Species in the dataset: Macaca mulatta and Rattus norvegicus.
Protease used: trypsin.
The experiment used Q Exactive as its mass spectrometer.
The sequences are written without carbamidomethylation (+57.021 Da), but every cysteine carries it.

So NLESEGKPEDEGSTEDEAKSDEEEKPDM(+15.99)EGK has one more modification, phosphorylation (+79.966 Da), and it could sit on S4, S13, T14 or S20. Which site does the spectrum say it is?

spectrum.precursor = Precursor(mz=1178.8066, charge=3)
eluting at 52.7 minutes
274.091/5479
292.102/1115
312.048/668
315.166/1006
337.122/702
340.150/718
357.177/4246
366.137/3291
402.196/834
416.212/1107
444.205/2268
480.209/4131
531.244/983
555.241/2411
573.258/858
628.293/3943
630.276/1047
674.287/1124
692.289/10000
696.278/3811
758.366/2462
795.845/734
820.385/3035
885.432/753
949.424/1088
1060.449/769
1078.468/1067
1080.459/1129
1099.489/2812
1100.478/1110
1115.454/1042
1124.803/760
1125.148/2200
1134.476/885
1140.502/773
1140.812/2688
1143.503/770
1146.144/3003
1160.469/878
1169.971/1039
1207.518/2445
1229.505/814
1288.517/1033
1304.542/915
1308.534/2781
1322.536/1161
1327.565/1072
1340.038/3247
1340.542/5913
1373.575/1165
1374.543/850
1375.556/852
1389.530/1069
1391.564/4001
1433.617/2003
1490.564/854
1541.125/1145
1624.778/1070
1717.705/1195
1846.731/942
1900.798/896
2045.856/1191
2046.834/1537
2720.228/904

Ion(s) b16 at 1717.705, b17 at 1846.731 and b19 at 2045.856: match for S20, no match for T14. ion(s): b16 at 1717.705, b17 at 1846.731 and b19 at 2045.856 | fits: S20 | does not fit: S13. b4 at 444.205, b7 at 758.366 and b10 at 1099.489 will fit S20 but will not fit S4. The peptide is NLESEGKPEDEGSTEDEAKS(+79.97)DEEEKPDM(+15.99)EGK, with the modification on S20.

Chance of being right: 98%
Matched peaks:
m/z 480.209: y4
m/z 692.289: y6 +PD
m/z 820.385: y7 +K
m/z 949.424: y8 +E
m/z 1078.468: y9 +E
m/z 1207.518: y10 +E
m/z 1322.536: y11 +D
m/z 357.177: b3 +NLE
m/z 444.205: b4 +S
m/z 573.258: b5 +E
m/z 630.276: b6 +G
m/z 758.366: b7 +K
m/z 1099.489: b10 +PED
m/z 1717.705: b16
m/z 1846.731: b17 +E
m/z 2045.856: b19 +AK
m/z 315.166: y3-H2O
m/z 628.293: y6-CH4SO
m/z 674.287: y6-H2O
m/z 885.432: y8-CH4SO
m/z 1060.449: y9-H2O
m/z 1304.542: y11-H2O
m/z 1391.564: y12-H3PO4
m/z 696.278: y12-H3PO4 2+
m/z 795.845: y14-H3PO4 2+
m/z 1340.038: y24-H3PO4 2+
m/z 340.150: b3-NH3
m/z 555.241: b5-H2O
m/z 1115.454: b21-H3PO4 2+
m/z 416.212: a4
m/z 1146.144: precursor-H3PO4 3+
m/z 402.196: internal-SEGK
m/z 1340.542: y24-H3PO4 2+ isotope